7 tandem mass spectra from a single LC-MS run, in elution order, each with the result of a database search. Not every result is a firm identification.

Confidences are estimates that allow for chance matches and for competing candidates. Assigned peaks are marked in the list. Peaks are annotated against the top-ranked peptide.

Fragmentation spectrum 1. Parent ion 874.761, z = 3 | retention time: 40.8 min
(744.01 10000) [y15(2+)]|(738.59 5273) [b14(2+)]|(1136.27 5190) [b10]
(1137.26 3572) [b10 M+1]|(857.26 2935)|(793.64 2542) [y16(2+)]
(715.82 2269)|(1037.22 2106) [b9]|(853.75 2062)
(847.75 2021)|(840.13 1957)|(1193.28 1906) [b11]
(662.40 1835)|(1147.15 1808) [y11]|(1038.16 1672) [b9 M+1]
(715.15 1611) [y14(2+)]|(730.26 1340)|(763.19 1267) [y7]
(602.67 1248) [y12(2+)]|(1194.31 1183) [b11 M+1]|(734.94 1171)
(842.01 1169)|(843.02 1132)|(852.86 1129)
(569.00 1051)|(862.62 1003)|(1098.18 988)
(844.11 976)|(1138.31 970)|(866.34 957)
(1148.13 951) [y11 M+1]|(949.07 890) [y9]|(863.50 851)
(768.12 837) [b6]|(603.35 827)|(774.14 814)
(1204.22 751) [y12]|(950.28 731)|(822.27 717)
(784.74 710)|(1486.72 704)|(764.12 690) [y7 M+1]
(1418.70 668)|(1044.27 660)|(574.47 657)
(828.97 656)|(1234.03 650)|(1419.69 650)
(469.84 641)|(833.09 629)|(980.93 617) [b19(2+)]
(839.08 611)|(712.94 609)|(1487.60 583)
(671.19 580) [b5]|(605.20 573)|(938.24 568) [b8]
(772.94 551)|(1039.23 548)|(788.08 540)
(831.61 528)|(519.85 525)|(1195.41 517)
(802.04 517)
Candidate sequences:
  (+229.16)-TGP(+15.99)P(+15.99)GPP(+15.99)GVVGPQGPTGETGPM(+15.99)GER - doubtful
  (+229.16)-TGP(+15.99)P(+15.99)GPP(+15.99)GVVGPQGPTGETGP(+15.99)MGER - doubtful
  (+229.16)-TGPP(+15.99)GP(+15.99)P(+15.99)GVVGPQGPTGETGPM(+15.99)GER - doubtful
The peaks do not settle the modification site.

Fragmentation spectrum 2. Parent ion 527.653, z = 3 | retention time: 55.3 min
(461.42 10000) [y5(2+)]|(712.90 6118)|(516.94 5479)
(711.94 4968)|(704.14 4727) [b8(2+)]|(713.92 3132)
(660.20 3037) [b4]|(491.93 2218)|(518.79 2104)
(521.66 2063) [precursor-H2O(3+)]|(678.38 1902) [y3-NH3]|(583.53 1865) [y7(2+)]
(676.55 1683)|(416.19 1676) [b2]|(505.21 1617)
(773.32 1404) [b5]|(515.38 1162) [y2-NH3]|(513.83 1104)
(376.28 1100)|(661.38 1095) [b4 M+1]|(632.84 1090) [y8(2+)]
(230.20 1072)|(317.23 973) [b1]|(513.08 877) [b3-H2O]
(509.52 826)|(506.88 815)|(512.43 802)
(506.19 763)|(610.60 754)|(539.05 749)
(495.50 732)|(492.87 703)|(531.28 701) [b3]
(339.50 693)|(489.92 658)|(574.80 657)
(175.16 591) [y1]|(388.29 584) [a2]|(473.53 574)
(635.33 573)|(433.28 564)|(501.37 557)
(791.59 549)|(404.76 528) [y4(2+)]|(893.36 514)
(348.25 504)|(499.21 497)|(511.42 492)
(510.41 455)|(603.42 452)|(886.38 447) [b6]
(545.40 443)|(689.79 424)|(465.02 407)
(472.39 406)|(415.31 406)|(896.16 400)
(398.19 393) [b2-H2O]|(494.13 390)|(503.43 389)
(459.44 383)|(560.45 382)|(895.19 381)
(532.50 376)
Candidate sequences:
  (+229.16)-SVN(+0.98)ELIYK(+229.16)R - confident

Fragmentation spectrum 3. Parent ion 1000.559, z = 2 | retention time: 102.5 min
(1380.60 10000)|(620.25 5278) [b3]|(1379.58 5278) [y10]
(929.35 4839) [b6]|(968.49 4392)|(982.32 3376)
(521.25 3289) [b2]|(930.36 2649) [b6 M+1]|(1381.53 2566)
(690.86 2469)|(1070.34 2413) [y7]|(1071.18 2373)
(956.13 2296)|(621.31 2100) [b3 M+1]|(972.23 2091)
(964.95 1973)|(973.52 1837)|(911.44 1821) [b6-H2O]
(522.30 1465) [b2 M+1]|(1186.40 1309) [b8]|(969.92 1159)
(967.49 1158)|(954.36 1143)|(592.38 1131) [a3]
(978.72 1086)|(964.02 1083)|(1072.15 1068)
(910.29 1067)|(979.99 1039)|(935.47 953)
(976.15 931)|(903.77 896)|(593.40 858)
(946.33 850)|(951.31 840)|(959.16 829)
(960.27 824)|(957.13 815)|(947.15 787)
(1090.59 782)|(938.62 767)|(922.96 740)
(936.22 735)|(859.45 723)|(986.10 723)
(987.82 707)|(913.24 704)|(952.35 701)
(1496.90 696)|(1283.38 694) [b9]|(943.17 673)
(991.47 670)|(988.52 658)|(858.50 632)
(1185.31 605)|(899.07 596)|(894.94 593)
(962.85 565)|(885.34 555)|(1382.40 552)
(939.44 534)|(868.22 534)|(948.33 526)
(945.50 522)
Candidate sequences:
  (+229.16)-YQVPPDC(+57.02)PPLVQK(+229.16) picked at isotope +1 - fairly confident

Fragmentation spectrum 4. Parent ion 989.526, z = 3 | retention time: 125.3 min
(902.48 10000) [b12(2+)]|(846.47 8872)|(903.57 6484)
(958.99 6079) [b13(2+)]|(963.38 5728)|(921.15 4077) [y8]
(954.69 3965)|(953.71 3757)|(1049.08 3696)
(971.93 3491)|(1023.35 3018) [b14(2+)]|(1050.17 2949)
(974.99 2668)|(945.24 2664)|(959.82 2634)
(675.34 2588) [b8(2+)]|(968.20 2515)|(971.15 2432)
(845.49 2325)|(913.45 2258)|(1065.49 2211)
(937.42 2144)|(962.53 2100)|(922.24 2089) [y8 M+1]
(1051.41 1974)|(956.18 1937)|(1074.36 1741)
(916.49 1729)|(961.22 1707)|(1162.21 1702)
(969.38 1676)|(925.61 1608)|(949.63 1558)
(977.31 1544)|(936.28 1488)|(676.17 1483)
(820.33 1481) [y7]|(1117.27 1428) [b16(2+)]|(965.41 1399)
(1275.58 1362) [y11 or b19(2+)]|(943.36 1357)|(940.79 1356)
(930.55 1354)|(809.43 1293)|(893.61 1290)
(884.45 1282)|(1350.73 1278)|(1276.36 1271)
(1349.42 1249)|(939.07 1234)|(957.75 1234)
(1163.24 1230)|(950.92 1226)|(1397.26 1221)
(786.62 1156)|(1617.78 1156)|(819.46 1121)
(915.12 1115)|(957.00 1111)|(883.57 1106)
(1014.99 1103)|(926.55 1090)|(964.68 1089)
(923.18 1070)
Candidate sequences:
  (+229.16)-K(+229.16)MLSETSNPEDLIQTSSTEQLR picked at isotope +1 - leaning

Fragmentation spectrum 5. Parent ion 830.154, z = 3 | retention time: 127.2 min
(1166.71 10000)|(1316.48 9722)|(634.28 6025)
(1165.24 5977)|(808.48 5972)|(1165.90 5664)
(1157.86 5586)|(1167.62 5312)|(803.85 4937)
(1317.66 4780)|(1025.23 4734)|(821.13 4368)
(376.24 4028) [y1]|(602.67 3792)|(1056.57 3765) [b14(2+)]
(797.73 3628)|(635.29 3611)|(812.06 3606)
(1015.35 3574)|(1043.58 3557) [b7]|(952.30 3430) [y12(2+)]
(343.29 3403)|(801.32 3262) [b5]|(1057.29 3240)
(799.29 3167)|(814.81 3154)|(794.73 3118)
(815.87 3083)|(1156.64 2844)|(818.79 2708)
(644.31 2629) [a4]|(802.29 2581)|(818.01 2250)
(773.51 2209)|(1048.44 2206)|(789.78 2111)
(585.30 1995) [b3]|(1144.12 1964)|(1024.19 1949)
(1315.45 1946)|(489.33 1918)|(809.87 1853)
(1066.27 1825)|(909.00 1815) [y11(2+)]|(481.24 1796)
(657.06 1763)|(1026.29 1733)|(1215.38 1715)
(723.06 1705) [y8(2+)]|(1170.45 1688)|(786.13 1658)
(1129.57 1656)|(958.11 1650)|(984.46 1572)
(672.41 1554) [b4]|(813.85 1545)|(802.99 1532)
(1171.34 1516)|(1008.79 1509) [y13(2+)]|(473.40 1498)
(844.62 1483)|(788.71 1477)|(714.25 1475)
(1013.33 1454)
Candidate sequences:
  (+229.16)-QNLSELEQLNENLK(+229.16)K(+229.16) picked at isotope +1 - fairly confident

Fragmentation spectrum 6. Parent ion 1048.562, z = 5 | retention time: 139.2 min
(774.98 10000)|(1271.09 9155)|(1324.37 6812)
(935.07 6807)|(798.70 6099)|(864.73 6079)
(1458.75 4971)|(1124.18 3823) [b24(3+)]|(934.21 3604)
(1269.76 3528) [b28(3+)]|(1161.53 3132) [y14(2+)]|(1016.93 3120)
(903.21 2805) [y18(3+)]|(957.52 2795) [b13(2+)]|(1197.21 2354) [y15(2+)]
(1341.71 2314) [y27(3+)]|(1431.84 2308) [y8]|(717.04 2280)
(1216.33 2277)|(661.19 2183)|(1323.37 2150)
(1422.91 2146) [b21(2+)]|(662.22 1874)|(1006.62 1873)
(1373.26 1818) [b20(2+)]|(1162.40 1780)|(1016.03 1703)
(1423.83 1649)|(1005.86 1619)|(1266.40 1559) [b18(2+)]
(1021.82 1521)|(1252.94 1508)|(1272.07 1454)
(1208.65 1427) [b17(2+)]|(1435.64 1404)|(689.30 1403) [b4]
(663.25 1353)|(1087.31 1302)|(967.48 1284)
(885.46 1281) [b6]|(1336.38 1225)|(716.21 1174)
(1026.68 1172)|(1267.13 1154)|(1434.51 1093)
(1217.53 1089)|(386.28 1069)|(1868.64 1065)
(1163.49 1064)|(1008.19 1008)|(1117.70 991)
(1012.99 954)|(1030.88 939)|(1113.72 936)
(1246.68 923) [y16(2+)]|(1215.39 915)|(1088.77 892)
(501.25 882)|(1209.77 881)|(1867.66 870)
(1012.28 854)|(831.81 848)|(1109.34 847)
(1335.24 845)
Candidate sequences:
  (+229.16)-ETQTPVMAQPK(+229.16)EDEEEDDDVVAPK(+229.16)PPIEPEEEK(+229.16)TLK(+229.16) picked at isotope +2 - fairly confident

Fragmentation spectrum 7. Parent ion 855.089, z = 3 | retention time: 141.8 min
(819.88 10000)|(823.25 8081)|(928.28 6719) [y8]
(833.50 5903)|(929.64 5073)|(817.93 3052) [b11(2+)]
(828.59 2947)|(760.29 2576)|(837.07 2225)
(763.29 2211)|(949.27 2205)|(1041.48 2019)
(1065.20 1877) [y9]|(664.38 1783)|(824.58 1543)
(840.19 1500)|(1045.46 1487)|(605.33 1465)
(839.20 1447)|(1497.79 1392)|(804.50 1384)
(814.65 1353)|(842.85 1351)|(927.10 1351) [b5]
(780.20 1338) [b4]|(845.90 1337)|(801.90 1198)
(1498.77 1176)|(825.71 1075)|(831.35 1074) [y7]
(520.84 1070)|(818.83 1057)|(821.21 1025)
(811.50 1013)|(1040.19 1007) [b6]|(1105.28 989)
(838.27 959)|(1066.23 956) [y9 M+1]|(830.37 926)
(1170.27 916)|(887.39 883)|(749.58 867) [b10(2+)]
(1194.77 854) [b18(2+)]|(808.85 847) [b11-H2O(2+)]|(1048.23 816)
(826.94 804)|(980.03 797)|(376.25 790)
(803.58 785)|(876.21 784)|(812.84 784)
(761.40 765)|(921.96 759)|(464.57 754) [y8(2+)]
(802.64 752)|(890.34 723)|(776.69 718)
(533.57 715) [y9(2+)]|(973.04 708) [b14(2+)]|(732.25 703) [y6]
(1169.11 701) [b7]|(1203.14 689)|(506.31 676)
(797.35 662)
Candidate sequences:
  (+229.16)-TC(+57.02)C(+57.02)EFLESQLHPVNC(+57.02)LGIR picked at isotope +1 - confident

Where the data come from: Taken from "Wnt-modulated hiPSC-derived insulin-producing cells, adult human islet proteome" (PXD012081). The sample comes from Homo sapiens. Sample details: run type: fraction series; material: hiPSC-derived pancreatic endocrine cells and adult pancreatic islets (mixed in TMT pool); extract: basic pH reversed-phase peptide fraction. The protease used was trypsin. Spectra from Orbitrap Fusion, fragmentation method CID. The fragment scans are low resolution (about ±0.5 m/z).